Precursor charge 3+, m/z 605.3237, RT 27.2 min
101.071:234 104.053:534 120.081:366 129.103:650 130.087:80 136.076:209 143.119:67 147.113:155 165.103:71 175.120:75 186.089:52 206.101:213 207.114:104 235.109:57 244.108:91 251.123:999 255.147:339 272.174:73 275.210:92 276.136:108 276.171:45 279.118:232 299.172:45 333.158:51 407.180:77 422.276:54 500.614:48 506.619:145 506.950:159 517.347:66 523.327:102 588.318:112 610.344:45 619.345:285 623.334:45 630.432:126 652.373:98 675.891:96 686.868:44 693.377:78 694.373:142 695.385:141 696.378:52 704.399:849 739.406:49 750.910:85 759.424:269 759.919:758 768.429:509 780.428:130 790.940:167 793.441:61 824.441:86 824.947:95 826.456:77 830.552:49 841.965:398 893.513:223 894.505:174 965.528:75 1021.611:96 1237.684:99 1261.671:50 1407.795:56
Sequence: MFQGLSEKLQETFKK (confidence 0.99)
PTMs: none
Molecular formula: C82H132N20O24S
Theoretical neutral mass: 1812.9444 Da
Bonds covered: 13 of 14
Protein match: Signal recognition particle protein (ffh, A0A8S0XCP6)
Species: Acididesulfobacillus acetoxydans
Neutral mass: 1812.949 Da
Stretches of unproven order: S6-E7
Peak annotations:
101.071 imm. Q
104.053 imm. M
120.081 imm. F
129.103 y1-18
130.087 y1-17
147.113 y1
186.089 internal QG
251.123 a2
275.210 y2
276.136 internal FQ
276.171 internal FK
279.118 b2
299.172 internal QGL
333.158 internal FQG
407.180 b3
422.276 y3
523.327 y4
610.344 y10-18(2+)
619.345 y10(2+)
652.373 y5
675.891 y11(2+)
704.399 y12(2+)
759.424 y13-18(2+)
759.919 y13-17(2+)
768.429 y13(2+)
780.428 y6
841.965 y14(2+)
893.513 y7
1021.611 y8
1237.684 y10
1407.795 y12

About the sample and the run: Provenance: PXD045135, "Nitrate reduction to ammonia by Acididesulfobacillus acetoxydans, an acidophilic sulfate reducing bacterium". Sample from Acididesulfobacillus acetoxydans. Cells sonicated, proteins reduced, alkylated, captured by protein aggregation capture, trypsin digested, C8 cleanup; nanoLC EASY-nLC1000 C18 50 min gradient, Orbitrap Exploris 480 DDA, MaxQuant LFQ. Experimental condition: strain: DSM 29876; material: cells; medium: anoxic basal medium with glycerol and yeast extract; time: mid-exponential phase; treatment: sulfate as electron acceptor (20 mM sulfate). The proteins were cleaved with trypsin. Instrument: Orbitrap Exploris 480 (fragmentation by HCD).